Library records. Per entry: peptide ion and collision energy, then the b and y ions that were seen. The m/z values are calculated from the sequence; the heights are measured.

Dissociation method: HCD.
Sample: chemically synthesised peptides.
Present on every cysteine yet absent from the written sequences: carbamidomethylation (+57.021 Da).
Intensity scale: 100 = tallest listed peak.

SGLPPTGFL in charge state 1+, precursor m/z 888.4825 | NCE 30
258.145	3	b3
355.198	3	b4
534.292	7	y5
553.298	1	b6
610.320	3	b7
631.345	100	y6
744.429	1	y7
757.388	4	b8

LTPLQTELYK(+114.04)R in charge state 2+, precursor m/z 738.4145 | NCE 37
175.119	27	y1
215.139	7	b2
312.192	3	b3
417.257	12	y2
580.320	25	y3
582.822	2	y8^2
631.349	8	y9^2
693.404	35	y4
822.447	35	y5
923.495	100	y6
1051.553	89	y7
1164.637	36	y8
1261.690	43	y9

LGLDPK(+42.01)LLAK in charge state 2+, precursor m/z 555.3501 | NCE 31
147.113	4	y1
171.113	19	b2
218.150	6	y2
284.197	9	b3
331.234	4	y3
356.242	28	y6^2
399.224	20	b4
413.755	6	y7^2
444.318	6	y4
470.297	2	y8^2
496.277	5	b5
614.424	4	y5
666.382	3	b6
711.476	100	y6
779.466	5	b7
826.503	39	y7
892.550	1	b8
939.587	10	y8
996.609	33	y9

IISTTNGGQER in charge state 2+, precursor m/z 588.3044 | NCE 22
175.119	2	y1
227.175	54	b2
304.162	2	y2
314.207	10	b3
475.220	21	y9^2
489.242	3	y4
516.303	2	b5
531.762	8	y10^2
546.263	10	y5
630.346	2	b6
660.306	14	y6
761.354	13	y7
862.401	11	y8
949.433	100	y9
1062.517	3	y10

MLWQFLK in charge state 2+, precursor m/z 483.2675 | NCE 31
147.113	12	y1
245.132	16	b2
260.197	6	y2
361.205	2	y5^2
407.265	28	y3
417.747	3	y6^2
431.211	2	b3
535.324	16	y4
721.403	100	y5
834.487	34	y6

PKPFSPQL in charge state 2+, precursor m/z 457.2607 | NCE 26
132.102	40	y1
226.155	75	b2
260.160	10	y2
323.208	6	b3
327.684	19	b6^2
357.213	68	y3
391.713	100	b7^2
444.245	23	y4
470.276	5	b4
557.308	48	b5
591.314	2	y5
654.361	14	b6
688.366	72	y6
782.420	48	b7
816.461	16	y7

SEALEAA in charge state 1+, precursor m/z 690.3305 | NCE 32
161.092	3	y2
217.082	35	b2
288.119	100	b3
290.135	3	y3
401.203	15	b4
403.219	2	y4
530.246	7	b5
601.283	3	b6

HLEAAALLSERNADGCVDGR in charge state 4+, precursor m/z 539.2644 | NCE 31
175.119	11	y1
226.119	2	b4^2
232.140	46	y2
251.150	19	b2
347.167	28	y3
380.193	2	b3
446.236	20	y4
451.230	11	b4
522.267	31	b5
560.252	7	y10^2
593.304	85	b6
624.773	13	y11^2
663.288	22	y6
668.289	100	y12^2
706.388	43	b7
724.831	62	y13^2
746.381	8	b14^2
781.373	9	y14^2

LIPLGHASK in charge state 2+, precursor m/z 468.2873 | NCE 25
227.175	11	b2
355.203	100	y7^2
499.262	5	y5
612.346	3	y6
709.399	46	y7

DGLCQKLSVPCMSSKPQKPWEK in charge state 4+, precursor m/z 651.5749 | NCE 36
147.113	40	y1
173.056	4	b2
276.155	11	y2
286.140	15	b3
351.666	2	b6^2
408.208	3	b7^2
446.170	8	b4
451.724	7	b8^2
456.751	15	y7^2
462.235	6	y3
501.258	2	b9^2
502.579	2	y12^3
520.798	3	y8^2
534.930	100	y13^3
559.287	47	y4
564.314	5	y9^2
567.953	2	y14^3
574.229	9	b5
607.830	16	y10^2
673.350	31	y11^2
677.357	3	y17^3
687.382	8	y5
702.324	7	b6
753.366	38	y12^2
773.387	7	y19^3
801.892	81	y13^2
815.408	13	b7
851.426	3	y14^2
894.942	3	y15^2
902.440	22	b8
912.494	34	y7
951.484	3	y16^2
1001.508	7	b9
1040.589	3	y8
1127.621	4	y9
1214.653	5	y10
1345.693	3	y11